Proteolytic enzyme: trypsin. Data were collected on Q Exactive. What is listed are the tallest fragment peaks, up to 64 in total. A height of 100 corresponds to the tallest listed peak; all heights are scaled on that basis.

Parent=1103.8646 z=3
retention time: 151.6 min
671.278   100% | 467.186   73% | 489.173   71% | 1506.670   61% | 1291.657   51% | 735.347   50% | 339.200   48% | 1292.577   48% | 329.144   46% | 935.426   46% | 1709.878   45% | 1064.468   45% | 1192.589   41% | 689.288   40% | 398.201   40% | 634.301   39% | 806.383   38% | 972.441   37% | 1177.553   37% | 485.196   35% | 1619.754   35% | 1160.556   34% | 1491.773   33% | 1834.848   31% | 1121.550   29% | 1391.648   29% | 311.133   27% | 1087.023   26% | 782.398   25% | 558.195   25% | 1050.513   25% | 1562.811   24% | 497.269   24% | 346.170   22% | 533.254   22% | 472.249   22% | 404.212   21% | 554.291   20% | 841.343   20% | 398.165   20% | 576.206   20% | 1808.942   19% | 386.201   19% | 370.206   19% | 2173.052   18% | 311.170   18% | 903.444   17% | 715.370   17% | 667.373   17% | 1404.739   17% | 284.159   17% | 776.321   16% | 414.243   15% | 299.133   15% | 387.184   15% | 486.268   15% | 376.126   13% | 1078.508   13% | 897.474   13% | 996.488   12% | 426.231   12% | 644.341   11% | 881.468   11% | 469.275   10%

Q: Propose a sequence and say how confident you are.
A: (ac)-ASQC(cam)SLSTLFPIQSQLDVDLEEATTEQEK, near certain, 99%

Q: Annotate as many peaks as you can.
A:
- y3, 404.21
- y4, 533.25
- y5, 634.30
- y6, 735.35
- y7, 806.38
- y8, 935.43
- y9, 1064.47
- y10, 1177.55
- y11, 1292.58
- y12, 1391.65
- y13, 1506.67
- y14, 1619.75
- y16, 1834.85
- y19, 2173.05
- y19^2, 1087.02
- y20^2, 1160.56
- b3, 329.14
- b4, 489.17
- b5, 576.21
- b6, 689.29
- b7, 776.32
- y3-H2O, 386.20
- y3-NH3, 387.18
- y19-NH3^2, 1078.51
- b3-H2O, 311.13
- b5-H2O, 558.20
- b6-H2O, 671.28
- b9-H2O, 972.44
- PIQ internal, 339.20
- SQC(cam) internal, 376.13
- PIQS internal, 426.23
- FPIQ internal, 486.27
- PIQSQ internal, 554.29
- PIQSQL internal, 667.37
Further peaks fit a co-eluting peptide: SPNVVFASIVAAFSTATEAPAR (2+, m/z 1103.59): b3 299.13, b4 398.20, y4 414.24, b5 497.27, b6 644.34, b7 715.37, y9 903.44, y10 1050.51, y11 1121.55, y12 1192.59, y13 1291.66, y14 1404.74, b15 1491.77, b16 1562.81, y17 1709.88, y18 1808.94